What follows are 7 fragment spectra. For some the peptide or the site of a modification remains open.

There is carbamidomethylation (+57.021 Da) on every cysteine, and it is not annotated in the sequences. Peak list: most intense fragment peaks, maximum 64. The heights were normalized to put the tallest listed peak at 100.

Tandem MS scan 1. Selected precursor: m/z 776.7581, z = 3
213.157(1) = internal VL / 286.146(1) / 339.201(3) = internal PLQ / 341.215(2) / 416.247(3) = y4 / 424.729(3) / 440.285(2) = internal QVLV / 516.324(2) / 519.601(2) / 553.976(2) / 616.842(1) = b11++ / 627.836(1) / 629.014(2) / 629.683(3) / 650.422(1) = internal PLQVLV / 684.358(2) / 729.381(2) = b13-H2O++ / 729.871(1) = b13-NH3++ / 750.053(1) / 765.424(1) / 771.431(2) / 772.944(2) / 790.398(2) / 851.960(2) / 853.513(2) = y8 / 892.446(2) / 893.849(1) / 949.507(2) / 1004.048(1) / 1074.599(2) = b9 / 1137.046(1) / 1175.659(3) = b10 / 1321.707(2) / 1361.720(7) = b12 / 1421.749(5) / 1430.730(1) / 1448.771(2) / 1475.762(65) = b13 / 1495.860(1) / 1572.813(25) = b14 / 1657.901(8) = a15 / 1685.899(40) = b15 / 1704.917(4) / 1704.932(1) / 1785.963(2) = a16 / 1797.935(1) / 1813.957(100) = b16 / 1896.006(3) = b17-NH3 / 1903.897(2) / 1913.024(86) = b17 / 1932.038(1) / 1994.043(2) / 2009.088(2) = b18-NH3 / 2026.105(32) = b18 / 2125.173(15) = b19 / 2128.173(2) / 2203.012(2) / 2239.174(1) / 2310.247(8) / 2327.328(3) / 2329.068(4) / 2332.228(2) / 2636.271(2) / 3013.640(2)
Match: HAFEIIHLLTGENPLQVLVNA 0.99
Precursor neutral mass: 2327.252 Da
Cleavage: one end was not made by the enzyme

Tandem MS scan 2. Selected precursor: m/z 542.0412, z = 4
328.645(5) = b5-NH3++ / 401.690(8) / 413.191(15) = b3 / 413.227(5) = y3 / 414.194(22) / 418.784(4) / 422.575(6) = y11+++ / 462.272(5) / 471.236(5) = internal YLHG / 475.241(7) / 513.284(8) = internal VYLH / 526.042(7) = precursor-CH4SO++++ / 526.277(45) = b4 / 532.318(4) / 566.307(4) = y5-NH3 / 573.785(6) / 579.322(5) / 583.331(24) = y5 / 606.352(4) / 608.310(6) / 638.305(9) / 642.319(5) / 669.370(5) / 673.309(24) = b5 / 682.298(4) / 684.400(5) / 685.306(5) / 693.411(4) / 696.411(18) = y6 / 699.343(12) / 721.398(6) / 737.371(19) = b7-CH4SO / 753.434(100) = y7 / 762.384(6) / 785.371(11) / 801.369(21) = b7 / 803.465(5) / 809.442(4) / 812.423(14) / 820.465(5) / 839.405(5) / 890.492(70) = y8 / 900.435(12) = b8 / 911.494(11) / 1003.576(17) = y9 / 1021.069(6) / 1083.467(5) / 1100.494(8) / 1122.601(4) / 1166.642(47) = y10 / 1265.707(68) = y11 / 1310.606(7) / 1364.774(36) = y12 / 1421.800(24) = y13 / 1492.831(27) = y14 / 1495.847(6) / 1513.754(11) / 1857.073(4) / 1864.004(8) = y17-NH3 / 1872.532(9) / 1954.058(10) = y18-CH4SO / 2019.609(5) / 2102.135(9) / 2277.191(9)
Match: FHQLM(+15.99)AGVVYLHGIGITHR 0.99
Precursor neutral mass: 2164.136 Da
Cleavage: one end was not made by the enzyme

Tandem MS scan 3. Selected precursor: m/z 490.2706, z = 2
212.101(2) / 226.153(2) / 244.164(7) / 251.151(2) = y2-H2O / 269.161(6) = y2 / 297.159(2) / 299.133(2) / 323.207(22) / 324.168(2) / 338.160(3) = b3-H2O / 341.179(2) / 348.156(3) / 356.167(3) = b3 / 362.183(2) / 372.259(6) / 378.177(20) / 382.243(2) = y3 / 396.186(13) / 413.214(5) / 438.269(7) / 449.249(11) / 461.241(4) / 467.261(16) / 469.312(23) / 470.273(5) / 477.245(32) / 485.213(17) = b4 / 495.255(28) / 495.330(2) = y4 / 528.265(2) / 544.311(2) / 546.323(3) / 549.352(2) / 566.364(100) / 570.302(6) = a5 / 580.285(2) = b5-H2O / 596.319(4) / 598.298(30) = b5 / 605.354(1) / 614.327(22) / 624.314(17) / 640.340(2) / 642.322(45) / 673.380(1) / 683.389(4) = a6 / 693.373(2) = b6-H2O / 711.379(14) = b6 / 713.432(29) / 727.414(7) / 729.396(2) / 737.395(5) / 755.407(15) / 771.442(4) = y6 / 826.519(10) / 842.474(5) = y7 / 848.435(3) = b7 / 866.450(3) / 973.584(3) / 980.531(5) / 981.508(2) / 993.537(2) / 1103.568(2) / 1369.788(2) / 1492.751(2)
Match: HAFEIIHL 0.90
Precursor neutral mass: 978.527 Da
Cleavage: one end was not made by the enzyme

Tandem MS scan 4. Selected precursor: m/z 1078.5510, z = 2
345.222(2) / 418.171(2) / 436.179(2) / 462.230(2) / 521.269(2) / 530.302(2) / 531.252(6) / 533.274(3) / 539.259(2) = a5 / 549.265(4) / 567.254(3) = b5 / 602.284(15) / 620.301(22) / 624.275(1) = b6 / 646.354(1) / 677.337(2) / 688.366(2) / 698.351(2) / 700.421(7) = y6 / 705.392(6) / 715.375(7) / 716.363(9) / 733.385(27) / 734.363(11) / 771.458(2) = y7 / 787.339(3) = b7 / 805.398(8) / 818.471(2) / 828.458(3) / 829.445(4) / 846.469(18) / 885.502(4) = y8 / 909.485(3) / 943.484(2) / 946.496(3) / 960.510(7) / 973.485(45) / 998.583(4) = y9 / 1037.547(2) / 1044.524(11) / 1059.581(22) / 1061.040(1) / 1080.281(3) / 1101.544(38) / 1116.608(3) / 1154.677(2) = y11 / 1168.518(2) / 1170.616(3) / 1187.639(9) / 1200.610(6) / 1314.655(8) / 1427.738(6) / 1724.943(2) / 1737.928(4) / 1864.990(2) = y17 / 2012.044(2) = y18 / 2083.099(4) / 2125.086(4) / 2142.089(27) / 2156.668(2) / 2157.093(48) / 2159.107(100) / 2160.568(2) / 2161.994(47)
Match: GSFQFGYNTGVINAPETILK 0.90
Precursor neutral mass: 2155.087 Da
Cleavage: one end was not made by the enzyme

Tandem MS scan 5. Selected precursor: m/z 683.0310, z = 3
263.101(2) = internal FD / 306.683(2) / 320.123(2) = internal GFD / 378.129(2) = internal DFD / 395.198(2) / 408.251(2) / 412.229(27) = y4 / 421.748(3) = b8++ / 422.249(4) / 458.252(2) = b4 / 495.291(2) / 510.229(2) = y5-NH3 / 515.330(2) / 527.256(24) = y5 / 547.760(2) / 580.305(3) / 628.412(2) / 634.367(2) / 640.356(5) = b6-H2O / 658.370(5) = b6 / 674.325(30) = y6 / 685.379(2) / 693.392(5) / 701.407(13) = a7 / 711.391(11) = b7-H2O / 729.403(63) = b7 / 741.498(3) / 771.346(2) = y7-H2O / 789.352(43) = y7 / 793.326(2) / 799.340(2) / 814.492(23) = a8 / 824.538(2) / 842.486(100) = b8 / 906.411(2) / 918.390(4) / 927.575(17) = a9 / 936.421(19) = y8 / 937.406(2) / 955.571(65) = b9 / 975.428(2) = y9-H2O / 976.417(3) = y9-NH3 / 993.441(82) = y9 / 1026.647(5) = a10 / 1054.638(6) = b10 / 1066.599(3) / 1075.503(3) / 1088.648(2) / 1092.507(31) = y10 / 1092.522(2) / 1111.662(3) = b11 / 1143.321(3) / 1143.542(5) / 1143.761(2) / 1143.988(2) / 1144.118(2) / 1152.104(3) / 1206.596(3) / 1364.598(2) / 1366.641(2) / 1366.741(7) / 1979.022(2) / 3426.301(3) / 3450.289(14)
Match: RPFGISALIVGFDFDGT(-18.01)PR 0.85
Precursor neutral mass: 2046.071 Da

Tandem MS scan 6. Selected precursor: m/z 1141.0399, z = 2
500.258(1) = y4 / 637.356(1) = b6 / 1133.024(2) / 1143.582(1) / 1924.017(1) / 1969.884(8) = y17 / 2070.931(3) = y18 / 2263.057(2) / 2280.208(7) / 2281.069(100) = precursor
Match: PLTPEVNFTDSTTQSYTHSR 0.60
Precursor neutral mass: 2280.065 Da

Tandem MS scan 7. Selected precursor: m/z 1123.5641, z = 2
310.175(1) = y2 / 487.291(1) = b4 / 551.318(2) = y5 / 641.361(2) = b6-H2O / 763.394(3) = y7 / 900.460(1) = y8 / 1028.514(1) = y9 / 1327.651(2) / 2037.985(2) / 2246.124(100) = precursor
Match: PILYTASQACLQHPDVAAYK 0.90
Precursor neutral mass: 2245.114 Da
Cleavage: one end was not made by the enzyme

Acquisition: Sampled organism(s): Mus musculus. Proteolysis was carried out with trypsin. Measured on timsTOF Pro. These are deconvoluted peaks, so an ion of higher charge, the precursor included, can appear at its 1+ m/z.